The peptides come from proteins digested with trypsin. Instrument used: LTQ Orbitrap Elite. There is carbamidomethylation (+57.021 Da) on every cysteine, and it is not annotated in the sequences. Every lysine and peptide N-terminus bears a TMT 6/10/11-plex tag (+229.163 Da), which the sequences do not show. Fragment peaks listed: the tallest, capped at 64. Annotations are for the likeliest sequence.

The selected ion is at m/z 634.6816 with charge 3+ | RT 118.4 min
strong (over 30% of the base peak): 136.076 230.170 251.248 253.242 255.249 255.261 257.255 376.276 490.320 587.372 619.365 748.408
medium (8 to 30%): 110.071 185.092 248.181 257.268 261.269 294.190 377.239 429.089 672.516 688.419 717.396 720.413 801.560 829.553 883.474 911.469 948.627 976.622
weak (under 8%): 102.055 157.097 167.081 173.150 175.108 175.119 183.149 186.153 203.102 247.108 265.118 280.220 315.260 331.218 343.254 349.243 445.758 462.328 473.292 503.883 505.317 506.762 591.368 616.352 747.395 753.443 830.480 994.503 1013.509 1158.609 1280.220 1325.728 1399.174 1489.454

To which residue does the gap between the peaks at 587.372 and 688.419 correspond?
The gap amounts to 101.047; the matching residue is threonine (T) at residue mass 101.048.

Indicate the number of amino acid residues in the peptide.
Length: 12 residues.

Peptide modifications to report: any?
No modifications to list.

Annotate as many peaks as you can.
376.276 (y(1) +K), 587.372 (y(3) +PN), 294.190 (y(3)^2), 688.419 (y(4) +T), 445.758 (y(6)^2 +TT), 377.239 (b(1) +F), 490.320 (b(2) +L), 619.365 (b(3) +E), 748.408 (b(4) +E), 911.469 (b(5) +Y), 473.292 (y(2)-NH3), 994.503 (b(6)-H2O), 349.243 (a(1)), 462.328 (a(2)), 591.368 (a(3)), 720.413 (a(4)), 883.474 (a(5)), 102.055 (imm(E)), 136.076 (imm(Y)), 230.170 (intact tag)

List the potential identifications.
{"FLEEYTTTTPNK": 0.99}

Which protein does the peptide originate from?
Dolichyl-diphosphooligosaccharide--protein glycosyltransferase subunit DAD1 (A0A3Q2CPQ4), residues 12 to 23.

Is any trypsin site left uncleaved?
It has none.

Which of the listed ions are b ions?
b1, b2, b3, b4 and b5.